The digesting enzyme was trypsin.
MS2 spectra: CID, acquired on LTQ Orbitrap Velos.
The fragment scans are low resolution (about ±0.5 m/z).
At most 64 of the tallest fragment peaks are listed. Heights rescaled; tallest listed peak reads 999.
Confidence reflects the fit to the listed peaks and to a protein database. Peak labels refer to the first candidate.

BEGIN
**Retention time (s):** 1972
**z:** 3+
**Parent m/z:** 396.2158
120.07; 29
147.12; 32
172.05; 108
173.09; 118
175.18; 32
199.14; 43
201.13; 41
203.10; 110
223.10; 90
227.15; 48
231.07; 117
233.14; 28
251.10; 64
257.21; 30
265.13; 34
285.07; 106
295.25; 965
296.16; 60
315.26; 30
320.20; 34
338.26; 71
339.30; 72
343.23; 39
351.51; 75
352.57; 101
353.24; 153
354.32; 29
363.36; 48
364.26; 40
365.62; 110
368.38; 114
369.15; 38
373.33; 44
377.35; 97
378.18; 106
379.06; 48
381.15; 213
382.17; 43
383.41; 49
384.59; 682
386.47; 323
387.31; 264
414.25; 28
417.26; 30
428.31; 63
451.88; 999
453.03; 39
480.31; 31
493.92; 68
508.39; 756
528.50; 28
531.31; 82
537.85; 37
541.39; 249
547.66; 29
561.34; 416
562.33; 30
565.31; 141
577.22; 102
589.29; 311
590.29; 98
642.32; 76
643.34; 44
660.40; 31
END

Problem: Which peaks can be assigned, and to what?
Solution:
172.05,b2
175.18,y1
257.21,a3
285.07,b3
295.25,y4^2
338.26,y2
368.38,b7^2
377.35,y9^3
381.15,b4-NH3
382.17,b4-NH3 M+1
451.88,y7^2
508.39,y8^2
565.31,y9^2
589.29,y4
590.29,y4 M+1

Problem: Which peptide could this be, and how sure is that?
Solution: GNLISIHNYR
Probability correct: 0.99
Alternatives: none

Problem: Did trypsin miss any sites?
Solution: Missed cleavages: none.

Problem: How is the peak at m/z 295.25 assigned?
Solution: The signal at m/z 295.25 is annotated y4^2: the last 4 residues (HNYR), charge 2+.

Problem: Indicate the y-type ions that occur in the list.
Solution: y1, y2, y4, y7, y8 and y9.